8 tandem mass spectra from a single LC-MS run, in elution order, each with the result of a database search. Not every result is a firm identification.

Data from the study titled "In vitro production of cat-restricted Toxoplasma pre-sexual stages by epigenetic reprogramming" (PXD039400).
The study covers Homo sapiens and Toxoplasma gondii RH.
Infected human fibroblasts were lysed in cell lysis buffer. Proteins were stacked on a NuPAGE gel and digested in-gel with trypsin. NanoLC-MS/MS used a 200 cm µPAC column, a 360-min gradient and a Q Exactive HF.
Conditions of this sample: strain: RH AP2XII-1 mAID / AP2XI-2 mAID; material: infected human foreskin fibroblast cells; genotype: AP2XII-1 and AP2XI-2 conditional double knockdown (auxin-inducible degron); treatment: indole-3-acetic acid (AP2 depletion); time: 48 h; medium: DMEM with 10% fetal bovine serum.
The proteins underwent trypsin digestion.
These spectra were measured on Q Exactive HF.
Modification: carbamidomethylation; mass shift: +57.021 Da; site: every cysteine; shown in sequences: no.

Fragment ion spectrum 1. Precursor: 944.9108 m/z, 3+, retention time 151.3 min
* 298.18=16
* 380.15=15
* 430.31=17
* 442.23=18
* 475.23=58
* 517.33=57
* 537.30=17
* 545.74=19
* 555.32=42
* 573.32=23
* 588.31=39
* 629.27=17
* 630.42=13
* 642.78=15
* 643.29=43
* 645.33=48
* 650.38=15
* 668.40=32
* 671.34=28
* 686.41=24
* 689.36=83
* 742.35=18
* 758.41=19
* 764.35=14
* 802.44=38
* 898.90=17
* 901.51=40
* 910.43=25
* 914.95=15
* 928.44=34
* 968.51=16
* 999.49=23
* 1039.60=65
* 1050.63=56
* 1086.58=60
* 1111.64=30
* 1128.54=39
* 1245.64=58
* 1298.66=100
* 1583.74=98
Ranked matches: unassigned

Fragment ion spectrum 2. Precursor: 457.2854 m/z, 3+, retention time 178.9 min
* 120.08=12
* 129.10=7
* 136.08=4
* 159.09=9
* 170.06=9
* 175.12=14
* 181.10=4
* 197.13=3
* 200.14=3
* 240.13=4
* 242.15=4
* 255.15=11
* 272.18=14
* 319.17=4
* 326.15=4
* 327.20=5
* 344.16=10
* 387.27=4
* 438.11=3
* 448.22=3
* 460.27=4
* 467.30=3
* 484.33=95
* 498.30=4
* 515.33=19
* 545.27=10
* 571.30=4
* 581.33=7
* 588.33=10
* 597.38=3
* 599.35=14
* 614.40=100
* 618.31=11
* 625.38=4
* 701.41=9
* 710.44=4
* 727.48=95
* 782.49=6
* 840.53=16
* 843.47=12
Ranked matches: not identified

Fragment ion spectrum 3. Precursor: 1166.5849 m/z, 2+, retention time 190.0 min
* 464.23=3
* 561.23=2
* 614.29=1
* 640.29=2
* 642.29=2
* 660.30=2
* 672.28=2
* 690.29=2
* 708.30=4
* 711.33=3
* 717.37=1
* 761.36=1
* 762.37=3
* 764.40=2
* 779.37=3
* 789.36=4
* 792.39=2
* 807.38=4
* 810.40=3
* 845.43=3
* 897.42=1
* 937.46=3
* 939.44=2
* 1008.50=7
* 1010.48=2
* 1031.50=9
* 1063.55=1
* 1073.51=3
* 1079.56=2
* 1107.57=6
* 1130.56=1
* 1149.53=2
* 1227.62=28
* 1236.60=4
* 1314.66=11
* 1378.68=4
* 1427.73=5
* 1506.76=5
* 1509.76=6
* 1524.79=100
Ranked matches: none found
A peptide near this m/z would explain some peaks: FTGWTDVPLSPVGEQEAVEAAK, charge 2, m/z 1166.08; its peaks: 708.30 b6; 845.43 y8; 1031.50 y10; 1130.56 y11; 1227.62 y12; 1314.66 y13; 1427.73 y14; 1524.79 y15

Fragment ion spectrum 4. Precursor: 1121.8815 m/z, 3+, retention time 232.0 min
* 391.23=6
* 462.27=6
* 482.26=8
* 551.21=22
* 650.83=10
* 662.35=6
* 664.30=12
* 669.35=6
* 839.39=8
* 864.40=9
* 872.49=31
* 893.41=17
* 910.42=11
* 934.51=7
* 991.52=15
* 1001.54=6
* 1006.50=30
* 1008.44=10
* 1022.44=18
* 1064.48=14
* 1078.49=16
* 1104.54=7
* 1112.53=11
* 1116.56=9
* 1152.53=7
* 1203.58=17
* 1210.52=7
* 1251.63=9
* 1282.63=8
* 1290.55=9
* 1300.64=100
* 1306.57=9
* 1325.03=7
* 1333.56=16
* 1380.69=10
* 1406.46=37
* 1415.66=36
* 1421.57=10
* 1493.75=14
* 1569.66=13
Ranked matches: unidentified

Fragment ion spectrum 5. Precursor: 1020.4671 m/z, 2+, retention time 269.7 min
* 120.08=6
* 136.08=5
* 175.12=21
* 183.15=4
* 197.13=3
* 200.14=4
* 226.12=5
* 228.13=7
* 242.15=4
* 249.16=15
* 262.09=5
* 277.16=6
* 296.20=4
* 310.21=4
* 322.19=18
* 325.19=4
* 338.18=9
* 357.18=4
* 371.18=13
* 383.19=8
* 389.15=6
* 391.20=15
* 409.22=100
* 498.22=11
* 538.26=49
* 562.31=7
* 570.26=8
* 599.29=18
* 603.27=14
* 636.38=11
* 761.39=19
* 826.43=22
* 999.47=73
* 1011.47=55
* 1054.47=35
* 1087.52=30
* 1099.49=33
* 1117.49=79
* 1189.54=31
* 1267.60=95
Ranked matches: not identified

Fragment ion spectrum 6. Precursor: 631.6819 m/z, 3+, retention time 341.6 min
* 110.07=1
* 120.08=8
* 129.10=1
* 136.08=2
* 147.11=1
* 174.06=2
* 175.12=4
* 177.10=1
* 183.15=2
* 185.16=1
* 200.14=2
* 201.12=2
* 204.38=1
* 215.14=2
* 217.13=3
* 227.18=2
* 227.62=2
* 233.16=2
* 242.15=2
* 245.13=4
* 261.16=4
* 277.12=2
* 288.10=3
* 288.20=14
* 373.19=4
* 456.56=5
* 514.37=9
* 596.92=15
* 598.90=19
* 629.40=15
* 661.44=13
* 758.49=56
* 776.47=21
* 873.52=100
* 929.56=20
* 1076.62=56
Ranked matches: {"IFEAAQGVGFPFLLDLR": "90%"}
Chemical formula: C91H137N21O23; Theoretical neutral mass: 1892.0196 Da; Bond coverage: 6 of 16
Assigned peaks:
* 110.07=1 <?>
* 120.08=8 <imm(F)>
* 129.10=1 <?>
* 136.08=2 <?>
* 147.11=1 <?>
* 174.06=2 <?>
* 175.12=4 <y1>
* 177.10=1 <?>
* 183.15=2 <?>
* 185.16=1 <?>
* 200.14=2 <?>
* 201.12=2 <?>
* 204.38=1 <?>
* 215.14=2 <?>
* 217.13=3 <int(FP-CO)>
* 227.18=2 <int(LL)>
* 227.62=2 <?>
* 233.16=2 <a2>
* 242.15=2 <?>
* 245.13=4 <int(FP)>
* 261.16=4 <b2>
* 277.12=2 <int(FE)>
* 288.10=3 <?>
* 288.20=14 <y2>
* 373.19=4 <?>
* 456.56=5 <?>
* 514.37=9 <?>
* 596.92=15 <?>
* 598.90=19 <?>
* 629.40=15 <y5>
* 661.44=13 <?>
* 758.49=56 <?>
* 776.47=21 <y6>
* 873.52=100 <y7>
* 929.56=20 <?>
* 1076.62=56 <?>

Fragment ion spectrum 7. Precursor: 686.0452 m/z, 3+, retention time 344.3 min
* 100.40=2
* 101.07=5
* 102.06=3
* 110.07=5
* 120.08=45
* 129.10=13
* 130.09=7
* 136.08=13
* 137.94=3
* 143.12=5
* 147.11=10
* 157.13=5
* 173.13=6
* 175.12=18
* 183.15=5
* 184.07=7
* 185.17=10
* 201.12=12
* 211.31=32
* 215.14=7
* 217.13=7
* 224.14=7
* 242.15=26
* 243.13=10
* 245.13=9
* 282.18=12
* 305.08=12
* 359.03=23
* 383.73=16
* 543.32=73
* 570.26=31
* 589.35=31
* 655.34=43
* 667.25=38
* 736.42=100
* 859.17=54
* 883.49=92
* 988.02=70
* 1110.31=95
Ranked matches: {"KDISVLQFNQFFTDILK": "90%"}
Chemical formula: C97H150N22O27; Theoretical neutral mass: 2055.1041 Da; Bond coverage: 5 of 16
Assigned peaks:
* 100.40=2 <?>
* 101.07=5 <imm(Q)>
* 102.06=3 <?>
* 110.07=5 <?>
* 120.08=45 <imm(F)>
* 129.10=13 <y1-H2O>
* 130.09=7 <y1-NH3>
* 136.08=13 <?>
* 137.94=3 <?>
* 143.12=5 <?>
* 147.11=10 <y1>
* 157.13=5 <?>
* 173.13=6 <?>
* 175.12=18 <?>
* 183.15=5 <?>
* 184.07=7 <?>
* 185.17=10 <?>
* 201.12=12 <?>
* 211.31=32 <?>
* 215.14=7 <?>
* 217.13=7 <?>
* 224.14=7 <?>
* 242.15=26 <?>
* 243.13=10 <?>
* 245.13=9 <?>
* 282.18=12 <?>
* 305.08=12 <?>
* 359.03=23 <?>
* 383.73=16 <?>
* 543.32=73 <b5>
* 570.26=31 <?>
* 589.35=31 <y5>
* 655.34=43 <?>
* 667.25=38 <?>
* 736.42=100 <y6>
* 859.17=54 <?>
* 883.49=92 <y7>
* 988.02=70 <?>
* 1110.31=95 <?>

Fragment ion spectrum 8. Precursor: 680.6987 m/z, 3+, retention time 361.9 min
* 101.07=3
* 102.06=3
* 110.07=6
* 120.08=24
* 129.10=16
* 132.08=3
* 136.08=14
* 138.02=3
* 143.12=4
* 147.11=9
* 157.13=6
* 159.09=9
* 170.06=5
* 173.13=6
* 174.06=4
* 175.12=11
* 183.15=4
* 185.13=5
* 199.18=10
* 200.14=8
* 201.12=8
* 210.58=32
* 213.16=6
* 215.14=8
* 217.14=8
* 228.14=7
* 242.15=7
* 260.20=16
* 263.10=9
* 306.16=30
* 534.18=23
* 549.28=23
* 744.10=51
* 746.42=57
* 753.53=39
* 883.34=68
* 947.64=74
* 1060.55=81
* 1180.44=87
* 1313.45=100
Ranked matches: no peptide assigned